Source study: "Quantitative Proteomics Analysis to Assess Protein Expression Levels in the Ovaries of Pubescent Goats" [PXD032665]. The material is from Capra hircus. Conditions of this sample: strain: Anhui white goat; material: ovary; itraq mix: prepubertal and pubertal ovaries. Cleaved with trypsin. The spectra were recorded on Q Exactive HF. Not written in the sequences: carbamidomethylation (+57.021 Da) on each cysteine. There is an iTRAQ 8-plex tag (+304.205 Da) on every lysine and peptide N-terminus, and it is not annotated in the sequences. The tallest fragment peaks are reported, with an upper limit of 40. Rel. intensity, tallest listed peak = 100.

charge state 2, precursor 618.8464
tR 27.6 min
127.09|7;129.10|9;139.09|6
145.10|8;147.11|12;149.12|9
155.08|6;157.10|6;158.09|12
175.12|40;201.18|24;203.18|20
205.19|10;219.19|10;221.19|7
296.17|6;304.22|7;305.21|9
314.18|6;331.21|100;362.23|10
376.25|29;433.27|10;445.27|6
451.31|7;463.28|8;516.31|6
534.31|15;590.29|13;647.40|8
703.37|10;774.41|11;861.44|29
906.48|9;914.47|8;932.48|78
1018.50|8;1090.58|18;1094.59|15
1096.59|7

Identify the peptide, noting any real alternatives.
ASALGSDGVR
Conf.: firm
Not ruled out: -

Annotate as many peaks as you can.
[(175.12, "y1"), (331.21, "y3"), (590.29, "y6"), (703.37, "y7"), (774.41, "y8"), (861.44, "y9"), (376.25, "b1"), (463.28, "b2"), (534.31, "b3"), (647.40, "b4"), (906.48, "b7"), (158.09, "y1-NH3"), (314.18, "y3-NH3"), (445.27, "b2-H2O"), (516.31, "b3-H2O"), (129.10, "internal GV-CO"), (157.10, "internal GV")]

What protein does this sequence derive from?
Unconventional myosin-Ic (MYO1C, A0A452FSB2), residues 5 to 14.

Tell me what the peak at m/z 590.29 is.
The peak at m/z 590.29 belongs to y6, i.e. the last 6 residues (GSDGVR), charge 1+.

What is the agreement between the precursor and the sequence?
From the calculated m/z, 618.8461, an error of +0.5 ppm follows.

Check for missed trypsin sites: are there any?
Missed cleavages: none.